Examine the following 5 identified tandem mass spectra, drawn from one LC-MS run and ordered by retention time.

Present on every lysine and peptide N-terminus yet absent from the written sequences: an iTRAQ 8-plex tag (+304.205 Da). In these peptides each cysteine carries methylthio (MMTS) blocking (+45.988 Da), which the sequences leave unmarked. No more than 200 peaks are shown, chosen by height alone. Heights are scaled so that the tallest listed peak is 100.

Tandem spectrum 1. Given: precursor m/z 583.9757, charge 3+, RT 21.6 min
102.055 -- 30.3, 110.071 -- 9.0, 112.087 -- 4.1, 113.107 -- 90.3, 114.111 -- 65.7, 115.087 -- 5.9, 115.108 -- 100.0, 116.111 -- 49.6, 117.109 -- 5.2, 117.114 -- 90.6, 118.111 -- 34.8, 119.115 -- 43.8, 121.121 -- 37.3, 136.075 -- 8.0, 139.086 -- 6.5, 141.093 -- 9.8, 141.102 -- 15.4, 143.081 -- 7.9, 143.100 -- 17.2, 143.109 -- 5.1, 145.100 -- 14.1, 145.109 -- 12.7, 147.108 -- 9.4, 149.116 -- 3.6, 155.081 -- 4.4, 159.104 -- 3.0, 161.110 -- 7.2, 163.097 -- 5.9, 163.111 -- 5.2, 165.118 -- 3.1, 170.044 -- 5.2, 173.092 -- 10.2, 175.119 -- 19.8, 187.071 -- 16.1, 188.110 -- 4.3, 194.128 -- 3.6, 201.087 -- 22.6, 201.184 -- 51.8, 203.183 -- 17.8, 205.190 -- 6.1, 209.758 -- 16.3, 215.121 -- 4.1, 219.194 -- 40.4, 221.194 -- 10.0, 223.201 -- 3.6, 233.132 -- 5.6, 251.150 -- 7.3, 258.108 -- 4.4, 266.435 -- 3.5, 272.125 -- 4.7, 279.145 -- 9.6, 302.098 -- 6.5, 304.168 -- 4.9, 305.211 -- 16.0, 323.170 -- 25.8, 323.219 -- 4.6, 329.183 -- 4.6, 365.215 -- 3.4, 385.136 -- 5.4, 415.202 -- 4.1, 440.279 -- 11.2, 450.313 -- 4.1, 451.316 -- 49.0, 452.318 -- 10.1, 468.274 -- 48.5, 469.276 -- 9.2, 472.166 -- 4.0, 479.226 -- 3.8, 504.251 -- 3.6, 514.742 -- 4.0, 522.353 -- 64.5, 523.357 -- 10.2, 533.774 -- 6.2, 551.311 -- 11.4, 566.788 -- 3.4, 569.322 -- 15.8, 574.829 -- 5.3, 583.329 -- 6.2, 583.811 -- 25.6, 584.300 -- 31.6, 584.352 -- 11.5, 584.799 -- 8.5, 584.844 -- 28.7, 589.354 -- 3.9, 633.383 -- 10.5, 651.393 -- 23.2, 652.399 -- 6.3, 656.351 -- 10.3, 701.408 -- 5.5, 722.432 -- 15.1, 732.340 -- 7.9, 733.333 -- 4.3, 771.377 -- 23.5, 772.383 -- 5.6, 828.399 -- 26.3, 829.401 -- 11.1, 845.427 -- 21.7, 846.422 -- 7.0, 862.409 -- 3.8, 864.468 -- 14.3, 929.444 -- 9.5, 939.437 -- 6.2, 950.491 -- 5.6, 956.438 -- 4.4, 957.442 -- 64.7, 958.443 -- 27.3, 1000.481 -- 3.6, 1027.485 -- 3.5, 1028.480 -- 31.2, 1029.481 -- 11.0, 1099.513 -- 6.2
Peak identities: reporter 115.108; reporter 117.114; reporter 113.107; reporter 114.111; b6 957.442; y2 522.353; reporter 116.111; y1 451.316; b1 468.274; reporter 119.115; reporter 121.121; reporter 118.111; b7 1028.480; immonium E 102.055; b6 iso1 958.443; b5 828.399; b4 771.377; y3 651.393; tag ion 305.211; b2 569.322; y4 722.432; b2-18 551.311; a1 440.279; b5 iso1 829.401; b7 iso1 1029.481; y3-18 633.383; b3 656.351; y2 iso1 523.357; y1 iso1 452.318; a6 929.444; b1 iso1 469.276; immonium Y 136.075; DGE internal 302.098; y3 iso1 652.399; b8 1099.513; b6-18 939.437; b4 iso1 772.383; reporter 117.109; EAA internal 272.125; GEA internal 258.108; a7 1000.481
Match: YTSDGEAAEAK - 99%
Modifications: only the fixed ones
Explained intensity: 62%

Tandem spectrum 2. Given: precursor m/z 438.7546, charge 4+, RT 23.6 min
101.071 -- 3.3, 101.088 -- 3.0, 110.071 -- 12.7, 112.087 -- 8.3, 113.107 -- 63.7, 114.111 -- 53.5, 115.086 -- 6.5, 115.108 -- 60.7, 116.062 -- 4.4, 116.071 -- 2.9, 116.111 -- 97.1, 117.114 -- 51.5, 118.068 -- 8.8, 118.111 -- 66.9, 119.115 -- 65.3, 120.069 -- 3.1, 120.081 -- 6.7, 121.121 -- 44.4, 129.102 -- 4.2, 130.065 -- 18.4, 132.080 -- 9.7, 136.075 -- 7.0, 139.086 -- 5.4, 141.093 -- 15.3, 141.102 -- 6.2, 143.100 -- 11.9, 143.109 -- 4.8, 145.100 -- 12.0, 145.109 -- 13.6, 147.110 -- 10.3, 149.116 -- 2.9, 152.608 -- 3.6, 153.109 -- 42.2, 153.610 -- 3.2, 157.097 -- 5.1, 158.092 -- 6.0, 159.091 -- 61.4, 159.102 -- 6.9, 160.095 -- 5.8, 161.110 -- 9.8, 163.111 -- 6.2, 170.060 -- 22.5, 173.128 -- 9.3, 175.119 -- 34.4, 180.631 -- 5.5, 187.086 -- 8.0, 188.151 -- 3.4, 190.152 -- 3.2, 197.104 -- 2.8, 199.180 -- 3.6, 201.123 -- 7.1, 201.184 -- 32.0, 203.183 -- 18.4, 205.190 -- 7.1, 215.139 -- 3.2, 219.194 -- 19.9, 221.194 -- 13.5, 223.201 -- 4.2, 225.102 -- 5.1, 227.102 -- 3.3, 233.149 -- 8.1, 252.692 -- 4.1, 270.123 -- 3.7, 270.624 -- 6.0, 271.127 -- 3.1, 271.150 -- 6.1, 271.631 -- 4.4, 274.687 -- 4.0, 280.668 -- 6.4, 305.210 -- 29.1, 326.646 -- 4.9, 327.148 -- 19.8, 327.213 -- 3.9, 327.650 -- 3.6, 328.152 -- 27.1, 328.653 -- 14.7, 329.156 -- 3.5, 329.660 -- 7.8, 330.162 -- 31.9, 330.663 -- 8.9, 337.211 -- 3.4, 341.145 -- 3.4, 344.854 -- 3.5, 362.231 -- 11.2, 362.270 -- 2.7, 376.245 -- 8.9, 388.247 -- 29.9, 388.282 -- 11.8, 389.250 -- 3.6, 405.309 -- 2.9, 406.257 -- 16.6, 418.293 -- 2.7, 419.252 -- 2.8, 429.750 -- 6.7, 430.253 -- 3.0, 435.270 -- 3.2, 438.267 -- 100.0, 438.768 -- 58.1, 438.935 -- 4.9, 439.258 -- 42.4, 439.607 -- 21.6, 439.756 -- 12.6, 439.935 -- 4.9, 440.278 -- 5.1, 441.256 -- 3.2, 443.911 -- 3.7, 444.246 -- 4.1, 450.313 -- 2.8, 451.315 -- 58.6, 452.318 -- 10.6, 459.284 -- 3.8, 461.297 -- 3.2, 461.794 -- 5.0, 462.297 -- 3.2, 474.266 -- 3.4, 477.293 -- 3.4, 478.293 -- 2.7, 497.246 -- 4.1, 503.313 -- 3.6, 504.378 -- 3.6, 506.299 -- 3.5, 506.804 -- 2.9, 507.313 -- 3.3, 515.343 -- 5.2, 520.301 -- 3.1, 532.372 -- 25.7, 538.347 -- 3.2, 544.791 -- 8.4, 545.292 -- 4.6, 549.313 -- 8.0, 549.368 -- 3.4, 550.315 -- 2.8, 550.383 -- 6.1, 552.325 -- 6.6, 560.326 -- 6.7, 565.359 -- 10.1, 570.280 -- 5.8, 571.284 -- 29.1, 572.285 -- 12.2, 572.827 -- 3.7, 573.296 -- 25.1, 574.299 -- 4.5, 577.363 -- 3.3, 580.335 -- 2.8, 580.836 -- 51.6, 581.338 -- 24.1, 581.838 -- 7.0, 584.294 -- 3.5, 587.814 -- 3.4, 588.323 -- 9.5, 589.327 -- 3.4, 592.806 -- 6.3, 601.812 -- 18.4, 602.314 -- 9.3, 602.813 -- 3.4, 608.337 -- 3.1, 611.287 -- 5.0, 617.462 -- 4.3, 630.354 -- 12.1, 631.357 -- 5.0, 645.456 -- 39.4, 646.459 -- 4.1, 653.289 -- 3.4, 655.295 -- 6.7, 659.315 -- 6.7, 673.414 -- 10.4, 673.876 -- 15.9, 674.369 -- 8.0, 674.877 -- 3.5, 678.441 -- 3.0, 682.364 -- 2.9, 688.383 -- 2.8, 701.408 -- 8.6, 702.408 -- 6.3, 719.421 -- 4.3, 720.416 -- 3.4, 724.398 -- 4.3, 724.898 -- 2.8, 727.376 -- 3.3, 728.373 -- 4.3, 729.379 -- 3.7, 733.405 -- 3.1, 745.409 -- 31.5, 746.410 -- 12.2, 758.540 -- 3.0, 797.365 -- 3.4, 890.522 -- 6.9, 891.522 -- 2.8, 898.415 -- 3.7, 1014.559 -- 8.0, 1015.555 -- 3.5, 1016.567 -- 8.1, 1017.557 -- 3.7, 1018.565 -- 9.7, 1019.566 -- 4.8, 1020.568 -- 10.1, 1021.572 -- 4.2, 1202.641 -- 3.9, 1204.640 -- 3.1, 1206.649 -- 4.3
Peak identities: reporter 116.111; reporter 118.111; reporter 119.115; reporter 113.107; immonium W 159.091; reporter 115.108; y1 451.315; reporter 114.111; y8^2 580.836; reporter 117.114; reporter 121.121; tag ion 305.210; y2-18 532.372; y8^2 iso1 581.338; b8^2 601.812; b1 406.257; y9^2 673.876; y1 iso1 452.318; b8^2 iso1 602.314; b7^2 544.791; immonium R-17 112.087; y8^2 iso2 581.838; y5 890.522; y7^2 552.325; b8-18^2 592.806; y2 550.383; GGR internal 271.150; immonium W iso1 160.095; b7^2 iso1 545.292; RPEN internal 497.246; PEN internal 341.145; b8^2 iso2 602.813; y5 iso1 891.522
Match: TWGGRPENVK - 99%
Modifications: only the fixed ones
Explained intensity: 38%

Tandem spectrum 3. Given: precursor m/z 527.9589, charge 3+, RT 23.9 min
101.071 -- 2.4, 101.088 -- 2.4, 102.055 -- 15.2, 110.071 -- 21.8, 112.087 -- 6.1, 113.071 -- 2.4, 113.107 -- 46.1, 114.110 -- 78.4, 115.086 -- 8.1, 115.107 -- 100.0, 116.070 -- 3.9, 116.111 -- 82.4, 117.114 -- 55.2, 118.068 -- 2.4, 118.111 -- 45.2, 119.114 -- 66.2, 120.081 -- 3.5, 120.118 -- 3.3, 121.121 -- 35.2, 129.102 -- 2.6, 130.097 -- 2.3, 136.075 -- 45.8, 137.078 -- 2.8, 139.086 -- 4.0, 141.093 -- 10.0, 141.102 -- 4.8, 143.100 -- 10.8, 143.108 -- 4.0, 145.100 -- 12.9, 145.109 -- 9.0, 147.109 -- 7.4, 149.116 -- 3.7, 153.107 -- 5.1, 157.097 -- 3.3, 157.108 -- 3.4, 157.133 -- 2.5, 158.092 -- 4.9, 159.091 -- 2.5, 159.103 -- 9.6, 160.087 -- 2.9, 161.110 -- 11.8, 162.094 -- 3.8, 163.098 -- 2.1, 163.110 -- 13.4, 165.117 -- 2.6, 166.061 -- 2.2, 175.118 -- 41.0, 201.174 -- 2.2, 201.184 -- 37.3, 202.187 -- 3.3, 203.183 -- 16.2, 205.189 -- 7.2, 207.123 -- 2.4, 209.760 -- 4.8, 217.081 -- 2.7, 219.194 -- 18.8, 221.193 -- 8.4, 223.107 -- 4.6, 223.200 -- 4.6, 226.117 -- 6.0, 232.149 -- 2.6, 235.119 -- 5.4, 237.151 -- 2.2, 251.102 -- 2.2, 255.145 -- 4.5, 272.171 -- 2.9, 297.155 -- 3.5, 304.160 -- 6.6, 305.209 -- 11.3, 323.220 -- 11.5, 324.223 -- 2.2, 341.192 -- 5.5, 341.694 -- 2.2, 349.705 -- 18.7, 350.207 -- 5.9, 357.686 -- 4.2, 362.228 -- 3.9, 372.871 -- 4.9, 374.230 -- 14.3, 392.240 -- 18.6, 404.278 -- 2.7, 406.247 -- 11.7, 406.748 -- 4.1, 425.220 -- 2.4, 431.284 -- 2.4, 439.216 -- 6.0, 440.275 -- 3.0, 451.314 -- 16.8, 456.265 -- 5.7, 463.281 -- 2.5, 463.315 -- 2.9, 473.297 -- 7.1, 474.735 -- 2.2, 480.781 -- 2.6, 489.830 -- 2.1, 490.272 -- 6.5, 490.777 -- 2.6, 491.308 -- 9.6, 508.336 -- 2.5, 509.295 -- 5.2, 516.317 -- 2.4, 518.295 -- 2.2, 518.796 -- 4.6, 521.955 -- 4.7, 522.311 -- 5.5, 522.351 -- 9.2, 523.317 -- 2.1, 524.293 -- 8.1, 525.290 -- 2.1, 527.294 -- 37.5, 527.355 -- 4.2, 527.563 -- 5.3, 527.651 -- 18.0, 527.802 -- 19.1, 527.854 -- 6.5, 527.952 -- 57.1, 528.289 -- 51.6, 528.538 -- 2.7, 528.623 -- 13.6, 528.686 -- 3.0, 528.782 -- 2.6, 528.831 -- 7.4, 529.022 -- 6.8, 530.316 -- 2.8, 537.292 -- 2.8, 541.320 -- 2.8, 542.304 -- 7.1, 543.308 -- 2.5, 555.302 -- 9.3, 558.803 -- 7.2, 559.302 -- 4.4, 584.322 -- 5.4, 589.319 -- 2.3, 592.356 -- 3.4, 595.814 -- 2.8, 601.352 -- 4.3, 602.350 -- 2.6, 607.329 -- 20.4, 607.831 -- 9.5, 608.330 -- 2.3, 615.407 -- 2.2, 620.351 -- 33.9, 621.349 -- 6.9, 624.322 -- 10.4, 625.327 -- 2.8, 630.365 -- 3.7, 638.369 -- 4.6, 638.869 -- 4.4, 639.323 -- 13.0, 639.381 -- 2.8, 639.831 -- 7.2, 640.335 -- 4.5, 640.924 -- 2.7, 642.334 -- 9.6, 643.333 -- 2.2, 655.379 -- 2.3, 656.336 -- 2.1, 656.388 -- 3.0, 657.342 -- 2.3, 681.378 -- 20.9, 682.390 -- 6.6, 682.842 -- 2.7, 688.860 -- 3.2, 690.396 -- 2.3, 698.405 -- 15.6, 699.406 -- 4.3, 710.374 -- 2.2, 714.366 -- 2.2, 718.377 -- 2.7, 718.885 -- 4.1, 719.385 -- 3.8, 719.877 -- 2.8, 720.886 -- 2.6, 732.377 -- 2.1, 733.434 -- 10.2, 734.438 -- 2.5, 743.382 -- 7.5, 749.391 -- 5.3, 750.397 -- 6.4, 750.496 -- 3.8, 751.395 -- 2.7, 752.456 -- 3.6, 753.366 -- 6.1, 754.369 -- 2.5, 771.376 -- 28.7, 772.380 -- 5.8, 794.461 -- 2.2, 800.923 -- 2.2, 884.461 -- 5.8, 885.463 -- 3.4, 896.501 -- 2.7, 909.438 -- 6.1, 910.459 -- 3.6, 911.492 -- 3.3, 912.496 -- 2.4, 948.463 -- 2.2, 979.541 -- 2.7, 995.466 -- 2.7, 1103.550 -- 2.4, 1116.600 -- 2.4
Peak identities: reporter 115.107; reporter 116.111; reporter 114.110; reporter 119.114; reporter 117.114; reporter 113.107; immonium Y 136.075; reporter 118.111; y1 175.118; reporter 121.121; b4 771.376; y6-17 681.378; y6^2 349.705; b1 392.240; y6 698.405; immonium E 102.055; y7^2 406.247; tag ion 305.209; b3-18 624.322; b3 642.334; b2 555.302; PQAAR internal 524.293; a4 743.382; y4 473.297; immonium R-17 112.087; b4-18 753.366; y6^2 iso1 350.207; b4 iso1 772.380; b5 884.461; y4-17 456.265; y6-17^2 341.192; y5-17 584.322; y1-17 158.092; p-18^3 521.955; y6 iso1 699.406; y5 601.352; y7^2 iso1 406.748; PQA internal 297.155; b5 iso1 885.463; y1-18 157.108; reporter 120.118; immonium Y iso1 137.078; b3-18 iso1 625.327; y10^2 595.814; b2-18 537.292; y5 iso1 602.350; b4-18 iso1 754.369; immonium Q 101.071; y6-17^2 iso1 341.694; y4^2 237.151; y7-17 794.461; b3 iso1 643.333
Match: SYSELPQAARR - 99%
Modifications: only the fixed ones
Explained intensity: 48%
Probably co-isolated: SVEIYPHNKEER (4+), giving y2 304.160; b2 491.308; b3 620.351; b4 733.434; b5 896.501; y5 979.541; y6 1116.600

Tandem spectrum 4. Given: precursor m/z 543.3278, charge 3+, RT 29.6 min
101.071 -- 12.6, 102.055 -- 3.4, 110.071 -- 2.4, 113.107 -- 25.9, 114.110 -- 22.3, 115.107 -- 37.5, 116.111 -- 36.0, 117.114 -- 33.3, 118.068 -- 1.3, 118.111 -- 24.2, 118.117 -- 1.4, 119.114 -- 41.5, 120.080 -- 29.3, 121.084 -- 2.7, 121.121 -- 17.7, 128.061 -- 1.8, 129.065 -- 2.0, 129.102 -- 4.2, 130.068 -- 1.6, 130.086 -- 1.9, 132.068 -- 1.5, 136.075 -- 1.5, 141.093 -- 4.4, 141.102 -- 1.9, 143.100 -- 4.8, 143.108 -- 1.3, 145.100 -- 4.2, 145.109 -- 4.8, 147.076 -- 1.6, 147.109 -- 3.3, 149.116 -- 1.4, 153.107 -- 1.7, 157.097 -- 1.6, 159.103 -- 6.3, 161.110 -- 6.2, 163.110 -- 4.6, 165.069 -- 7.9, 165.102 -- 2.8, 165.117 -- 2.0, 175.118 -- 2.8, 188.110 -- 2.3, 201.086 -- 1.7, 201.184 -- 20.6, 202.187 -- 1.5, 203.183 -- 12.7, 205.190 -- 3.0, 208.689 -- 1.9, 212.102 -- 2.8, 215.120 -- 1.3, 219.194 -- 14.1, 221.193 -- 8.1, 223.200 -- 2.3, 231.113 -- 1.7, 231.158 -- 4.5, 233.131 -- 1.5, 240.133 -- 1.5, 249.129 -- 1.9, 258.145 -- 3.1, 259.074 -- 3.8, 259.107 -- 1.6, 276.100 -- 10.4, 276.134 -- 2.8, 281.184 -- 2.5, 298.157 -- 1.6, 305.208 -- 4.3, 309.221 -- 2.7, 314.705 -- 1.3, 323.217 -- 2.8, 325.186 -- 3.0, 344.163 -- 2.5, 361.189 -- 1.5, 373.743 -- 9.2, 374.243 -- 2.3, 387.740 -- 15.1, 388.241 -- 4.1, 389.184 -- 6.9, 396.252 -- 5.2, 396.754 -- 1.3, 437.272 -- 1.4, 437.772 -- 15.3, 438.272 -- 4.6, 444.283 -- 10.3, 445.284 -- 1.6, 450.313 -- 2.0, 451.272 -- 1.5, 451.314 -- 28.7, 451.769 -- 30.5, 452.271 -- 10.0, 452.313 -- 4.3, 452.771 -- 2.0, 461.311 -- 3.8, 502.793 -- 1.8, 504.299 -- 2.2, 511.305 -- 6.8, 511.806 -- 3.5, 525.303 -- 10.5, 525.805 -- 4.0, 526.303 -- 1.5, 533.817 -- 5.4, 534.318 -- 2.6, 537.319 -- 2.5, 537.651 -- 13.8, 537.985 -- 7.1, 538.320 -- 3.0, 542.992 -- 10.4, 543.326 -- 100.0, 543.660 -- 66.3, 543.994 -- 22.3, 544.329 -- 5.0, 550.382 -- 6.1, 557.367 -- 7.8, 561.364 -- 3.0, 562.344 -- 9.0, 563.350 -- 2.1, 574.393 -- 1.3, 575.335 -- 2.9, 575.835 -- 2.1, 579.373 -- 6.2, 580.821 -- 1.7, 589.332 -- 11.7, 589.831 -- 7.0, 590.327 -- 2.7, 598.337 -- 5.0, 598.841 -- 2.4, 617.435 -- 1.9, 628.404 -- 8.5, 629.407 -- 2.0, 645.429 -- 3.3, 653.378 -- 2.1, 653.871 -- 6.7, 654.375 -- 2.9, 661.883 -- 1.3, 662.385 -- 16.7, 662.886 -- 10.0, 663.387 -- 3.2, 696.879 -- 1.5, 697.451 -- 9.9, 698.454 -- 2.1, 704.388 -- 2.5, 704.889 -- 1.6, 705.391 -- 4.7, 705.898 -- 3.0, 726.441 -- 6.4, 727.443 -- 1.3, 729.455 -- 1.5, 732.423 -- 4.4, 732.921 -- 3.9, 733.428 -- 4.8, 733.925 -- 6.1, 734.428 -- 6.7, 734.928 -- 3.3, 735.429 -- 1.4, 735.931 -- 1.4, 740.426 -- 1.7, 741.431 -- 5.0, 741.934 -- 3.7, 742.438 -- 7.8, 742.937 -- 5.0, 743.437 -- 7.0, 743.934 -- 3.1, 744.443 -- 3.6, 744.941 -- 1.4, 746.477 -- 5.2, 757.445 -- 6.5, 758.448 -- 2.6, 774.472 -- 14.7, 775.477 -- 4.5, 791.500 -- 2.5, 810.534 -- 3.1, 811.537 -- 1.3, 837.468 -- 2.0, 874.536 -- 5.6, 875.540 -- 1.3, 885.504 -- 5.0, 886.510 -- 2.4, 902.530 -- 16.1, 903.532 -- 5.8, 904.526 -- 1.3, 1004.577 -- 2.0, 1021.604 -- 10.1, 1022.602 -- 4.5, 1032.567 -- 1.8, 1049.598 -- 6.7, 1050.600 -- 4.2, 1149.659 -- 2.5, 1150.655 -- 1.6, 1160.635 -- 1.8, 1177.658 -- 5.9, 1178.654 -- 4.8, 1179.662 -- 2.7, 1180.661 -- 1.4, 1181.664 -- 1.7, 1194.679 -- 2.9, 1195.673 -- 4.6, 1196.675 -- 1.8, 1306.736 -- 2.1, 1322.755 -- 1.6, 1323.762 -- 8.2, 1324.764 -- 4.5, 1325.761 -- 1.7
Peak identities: p^3 543.326; p^3 iso1 543.660; reporter 119.114; reporter 115.107; reporter 116.111; reporter 117.114; b5^2 451.769; y1 451.314; reporter 113.107; reporter 118.111; reporter 114.110; p^3 iso2 543.994; reporter 121.121; b5 902.530; b4^2 387.740; b4 774.472; p-17^3 537.651; immonium Q 101.071; b7^2 589.332; b6^2 525.303; a6 1021.604; b5^2 iso1 452.271; y2-17 562.344; b3-17 628.404; b2-17 557.367; p-17^3 iso1 537.985; b7^2 iso1 589.831; b6 1049.598; b4-17 757.445; y3 726.441; y2 579.373; b7 1177.658; b5 iso1 903.532; a5 874.536; a4 746.477; p^3 iso3 544.329; b5-17 885.504; b7 iso1 1178.654; a6 iso1 1022.602; b4 iso1 775.477; b1^2 231.158; tag ion 305.208; y1 iso1 452.313; b6 iso1 1050.600; b4^2 iso1 388.241; b6^2 iso1 525.805; b1 461.311; immonium E 102.055; b3 645.429; p-17^3 iso2 538.320; y2-18 561.364; b3^2 323.217; b7 iso2 1179.662; b4-17 iso1 758.448; p-18^3 537.319; y7-18 1149.659; b5-17 iso1 886.510; y2-17 iso1 563.350; y4-17 837.468; b5^2 iso2 452.771; b3-17 iso1 629.407; a3 617.435; b6-17 1032.567; b7-17 1160.635; b7-17^2 580.821; y7-18 iso1 1150.655; b6^2 iso2 526.303; reporter 118.117; b7 iso3 1180.661; a5 iso1 875.540; b3-17^2 314.705; y3 iso1 727.443; b2 574.393
Match: RLAEQFQK - 99%
Modifications: only the fixed ones
Explained intensity: 60%

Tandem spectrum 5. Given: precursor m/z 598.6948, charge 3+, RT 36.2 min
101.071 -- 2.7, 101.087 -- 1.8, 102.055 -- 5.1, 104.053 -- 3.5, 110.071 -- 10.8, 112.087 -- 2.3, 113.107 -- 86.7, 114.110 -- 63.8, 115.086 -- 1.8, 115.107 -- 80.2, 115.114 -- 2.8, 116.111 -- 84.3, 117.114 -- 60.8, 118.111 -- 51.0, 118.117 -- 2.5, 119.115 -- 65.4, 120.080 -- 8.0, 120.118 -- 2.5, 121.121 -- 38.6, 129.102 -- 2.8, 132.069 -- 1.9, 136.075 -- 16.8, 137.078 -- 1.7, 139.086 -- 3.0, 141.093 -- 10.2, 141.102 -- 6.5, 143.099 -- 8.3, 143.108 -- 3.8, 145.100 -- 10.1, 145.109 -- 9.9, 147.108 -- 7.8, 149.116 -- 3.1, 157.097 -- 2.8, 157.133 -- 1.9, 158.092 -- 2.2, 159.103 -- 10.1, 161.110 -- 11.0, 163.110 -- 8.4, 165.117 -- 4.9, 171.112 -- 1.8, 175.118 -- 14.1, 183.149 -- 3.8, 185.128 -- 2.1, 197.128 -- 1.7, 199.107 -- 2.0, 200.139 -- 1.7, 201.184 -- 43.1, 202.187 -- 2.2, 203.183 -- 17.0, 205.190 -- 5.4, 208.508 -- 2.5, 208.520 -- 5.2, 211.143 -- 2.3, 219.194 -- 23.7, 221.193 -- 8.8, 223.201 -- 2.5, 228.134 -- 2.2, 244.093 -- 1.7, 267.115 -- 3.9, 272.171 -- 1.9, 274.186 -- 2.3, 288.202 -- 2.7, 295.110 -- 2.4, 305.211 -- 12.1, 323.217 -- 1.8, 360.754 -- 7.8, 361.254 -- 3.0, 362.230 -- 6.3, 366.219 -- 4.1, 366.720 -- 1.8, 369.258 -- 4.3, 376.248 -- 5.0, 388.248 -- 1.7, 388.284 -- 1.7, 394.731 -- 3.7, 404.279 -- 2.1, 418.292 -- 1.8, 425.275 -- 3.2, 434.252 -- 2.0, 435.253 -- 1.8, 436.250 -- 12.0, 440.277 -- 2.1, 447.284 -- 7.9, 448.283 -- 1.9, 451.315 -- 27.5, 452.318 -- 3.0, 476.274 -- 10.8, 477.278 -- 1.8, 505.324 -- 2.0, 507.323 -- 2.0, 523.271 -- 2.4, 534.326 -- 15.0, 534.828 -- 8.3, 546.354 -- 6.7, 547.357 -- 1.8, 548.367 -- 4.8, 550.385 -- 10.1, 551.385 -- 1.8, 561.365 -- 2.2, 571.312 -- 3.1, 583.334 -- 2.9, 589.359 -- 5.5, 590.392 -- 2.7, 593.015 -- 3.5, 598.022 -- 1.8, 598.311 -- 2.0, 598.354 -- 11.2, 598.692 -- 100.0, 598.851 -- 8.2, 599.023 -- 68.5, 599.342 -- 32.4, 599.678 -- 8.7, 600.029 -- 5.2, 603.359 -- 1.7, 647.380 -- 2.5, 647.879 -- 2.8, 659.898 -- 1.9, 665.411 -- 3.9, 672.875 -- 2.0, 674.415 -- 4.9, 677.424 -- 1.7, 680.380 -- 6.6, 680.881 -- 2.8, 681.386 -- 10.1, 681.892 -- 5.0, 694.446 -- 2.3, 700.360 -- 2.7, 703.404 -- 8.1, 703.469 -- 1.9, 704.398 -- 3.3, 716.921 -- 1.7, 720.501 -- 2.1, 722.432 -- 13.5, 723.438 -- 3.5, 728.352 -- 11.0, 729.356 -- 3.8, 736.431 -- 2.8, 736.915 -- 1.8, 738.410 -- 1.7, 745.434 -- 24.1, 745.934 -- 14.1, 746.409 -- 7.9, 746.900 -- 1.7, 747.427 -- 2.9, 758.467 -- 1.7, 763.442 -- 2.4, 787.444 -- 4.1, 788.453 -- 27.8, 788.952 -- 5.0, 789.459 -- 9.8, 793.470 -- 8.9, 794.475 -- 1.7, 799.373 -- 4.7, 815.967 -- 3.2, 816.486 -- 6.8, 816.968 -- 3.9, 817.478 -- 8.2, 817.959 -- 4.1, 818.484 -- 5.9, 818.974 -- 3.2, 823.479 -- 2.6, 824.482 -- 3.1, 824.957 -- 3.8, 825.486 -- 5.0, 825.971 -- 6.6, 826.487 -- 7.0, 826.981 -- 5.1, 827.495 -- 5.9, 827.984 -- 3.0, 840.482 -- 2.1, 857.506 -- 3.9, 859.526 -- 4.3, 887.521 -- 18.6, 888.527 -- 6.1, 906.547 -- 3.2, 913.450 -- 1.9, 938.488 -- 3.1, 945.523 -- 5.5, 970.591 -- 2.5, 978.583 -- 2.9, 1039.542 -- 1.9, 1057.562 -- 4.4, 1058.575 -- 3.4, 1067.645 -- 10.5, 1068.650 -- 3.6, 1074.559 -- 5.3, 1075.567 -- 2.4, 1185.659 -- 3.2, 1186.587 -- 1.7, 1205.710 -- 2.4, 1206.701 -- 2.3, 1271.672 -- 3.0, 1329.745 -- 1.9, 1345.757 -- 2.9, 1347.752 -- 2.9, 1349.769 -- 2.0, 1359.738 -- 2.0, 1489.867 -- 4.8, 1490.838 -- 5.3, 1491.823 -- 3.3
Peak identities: p^3 598.692; reporter 113.107; reporter 116.111; reporter 115.107; p^3 iso1 599.023; reporter 119.115; reporter 114.110; reporter 117.114; reporter 118.111; reporter 121.121; y1 451.315; tag ion 305.211; b2 476.274; b4 703.404; y3^2 360.754; b5 816.486; b1 362.230; b6 945.523; b3 589.359; b7 1074.559; immonium E 102.055; p-17^3 593.015; y4^2 425.275; y3^2 iso1 361.254; y1 iso1 452.318; y5 978.583; reporter 115.114; y2-17 590.392; reporter 120.118; reporter 118.117; b7 iso1 1075.567; y7 1205.710; immonium R-17 112.087; a3 561.365; y3 720.501; y8^2 659.898; y3-17 703.469; b2 iso1 477.278; y7^2 603.359; y9^2 716.921
Match: GNINIEELRK - 90%
Modifications: only the fixed ones
Explained intensity: 49%
Probably co-isolated: MYEPLYSKR (3+), giving y1 175.118; y3 694.446; b3 728.352; y4 857.506; b5 938.488; y5 970.591; y6 1067.645

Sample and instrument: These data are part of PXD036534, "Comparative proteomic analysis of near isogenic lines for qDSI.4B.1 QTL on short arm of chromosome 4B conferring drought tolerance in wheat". The sample analysed here came from Triticum aestivum. Conditions of this sample: strain: near-isogenic line pair qDSI.4B.1-8; material: flag leaf; time: 7 days after anthesis; fraction: 8. The protein sample was treated with trypsin for digestion. Data acquired on Q Exactive HF.